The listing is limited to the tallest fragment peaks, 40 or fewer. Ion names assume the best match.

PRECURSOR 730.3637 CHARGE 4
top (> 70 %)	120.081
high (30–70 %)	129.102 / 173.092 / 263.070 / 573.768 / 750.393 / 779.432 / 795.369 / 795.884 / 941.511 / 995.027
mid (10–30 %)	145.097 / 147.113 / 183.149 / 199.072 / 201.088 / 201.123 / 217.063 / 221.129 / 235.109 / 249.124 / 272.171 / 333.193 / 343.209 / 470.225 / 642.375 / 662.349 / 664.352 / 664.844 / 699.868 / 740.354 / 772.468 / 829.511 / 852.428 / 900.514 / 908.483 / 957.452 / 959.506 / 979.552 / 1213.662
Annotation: F immonium at 120.081, y13 2+ at 750.393, b2 at 173.092, y6 at 779.432, y11 2+ at 664.352, a2 at 145.097, y12 2+ at 699.868, b5-H2O at 470.225, y10 at 1213.662, y3 at 343.209, y5 at 642.375, y8 at 979.552, y2 at 272.171, b10 at 957.452
Best candidate: TALDSPSGIDFSDITANSFTVHWIAPR
Assignment confidence: 90%
Not ruled out: none in contention
Share of listed intensity explained: 39% | Backbone bonds with an ion: 11 of 26 | Neutral mass: 2917.426 Da

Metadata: Sample conditions: strain: H9c2. The digestion used trypsin. Peptide fragmentation: HCD.